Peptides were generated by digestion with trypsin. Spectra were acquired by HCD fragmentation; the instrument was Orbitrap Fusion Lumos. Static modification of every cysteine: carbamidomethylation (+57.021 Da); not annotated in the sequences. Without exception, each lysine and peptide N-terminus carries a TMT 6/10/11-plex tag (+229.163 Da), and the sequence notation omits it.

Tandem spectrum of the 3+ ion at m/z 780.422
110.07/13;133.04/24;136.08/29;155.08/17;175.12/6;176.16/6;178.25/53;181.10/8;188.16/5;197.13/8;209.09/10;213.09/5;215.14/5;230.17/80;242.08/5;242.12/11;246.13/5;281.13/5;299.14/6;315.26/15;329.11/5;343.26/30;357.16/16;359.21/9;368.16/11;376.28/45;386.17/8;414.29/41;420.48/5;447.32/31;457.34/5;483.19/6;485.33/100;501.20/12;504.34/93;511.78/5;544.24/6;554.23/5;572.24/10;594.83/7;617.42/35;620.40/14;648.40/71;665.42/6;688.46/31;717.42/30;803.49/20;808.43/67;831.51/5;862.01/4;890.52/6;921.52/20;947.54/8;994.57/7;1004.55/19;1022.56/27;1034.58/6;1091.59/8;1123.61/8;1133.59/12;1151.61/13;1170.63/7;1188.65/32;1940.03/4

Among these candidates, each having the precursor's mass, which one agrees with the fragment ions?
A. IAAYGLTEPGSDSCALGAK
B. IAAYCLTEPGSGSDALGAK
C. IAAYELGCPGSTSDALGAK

Best fit: B

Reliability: 99%
Peaks accounted for: 376.28 = y1, 447.32 = y2, 504.34 = y3, 617.42 = y4, 688.46 = y5, 803.49 = y6, 890.52 = y7, 947.54 = y8, 1034.58 = y9, 1091.59 = y10, 1188.65 = y11, 594.83 = y11++, 343.26 = b1, 414.29 = b2, 485.33 = b3, 648.40 = b4, 808.43 = b5, 921.52 = b6, 1022.56 = b7, 1151.61 = b8, 1170.63 = y11-H2O, 1004.55 = b7-H2O, 1133.59 = b8-H2O, 315.26 = a1, 457.34 = a3, 620.40 = a4, 994.57 = a7, 1123.61 = a8, 155.08 = internal-PG, 197.13 = internal-LT-H2O, 215.14 = internal-LT, 242.12 = internal-PGS, 299.14 = internal-PGSG, 386.17 = internal-PGSGS, 501.20 = internal-PGSGSD, 133.04 = imm(C(cam)), 136.08 = imm(Y), 230.17 = tag ion